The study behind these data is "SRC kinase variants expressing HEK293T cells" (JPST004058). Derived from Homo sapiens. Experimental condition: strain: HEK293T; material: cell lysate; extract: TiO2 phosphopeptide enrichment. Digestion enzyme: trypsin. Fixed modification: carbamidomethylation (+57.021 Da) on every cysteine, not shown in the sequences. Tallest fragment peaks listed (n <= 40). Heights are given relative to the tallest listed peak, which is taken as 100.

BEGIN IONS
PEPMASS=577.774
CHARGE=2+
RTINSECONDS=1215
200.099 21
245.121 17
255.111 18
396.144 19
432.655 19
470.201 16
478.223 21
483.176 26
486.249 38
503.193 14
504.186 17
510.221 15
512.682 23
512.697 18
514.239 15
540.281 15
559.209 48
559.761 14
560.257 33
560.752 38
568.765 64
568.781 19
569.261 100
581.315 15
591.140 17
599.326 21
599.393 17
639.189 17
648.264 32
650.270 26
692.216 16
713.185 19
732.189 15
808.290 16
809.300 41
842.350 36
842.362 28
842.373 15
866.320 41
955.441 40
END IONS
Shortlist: {"QALY(ph)LSHSR": "99%"}
PTMs: phosphorylation on Y4; Chemical formula: C47H76N15O17P; Calculated mass: 1153.5281 Da; Intensity explained: 30%; Backbone bonds with an ion: 3 of 8; Protein match: Protein aurora borealis (BORA, Q6PGQ7); Location: 79-87; Protein's organism: Homo sapiens; Order not shown by the fragments: Q1-A2, L5-R9
Identified fragments: 569.261 [precursor-NH3^2], 568.765 [precursor-H2O^2], 955.441 [y7], 842.350 [y6], 599.326 [y5], 478.223 [y7^2], 245.121 [y2-NH3], 581.315 [y5-H2O]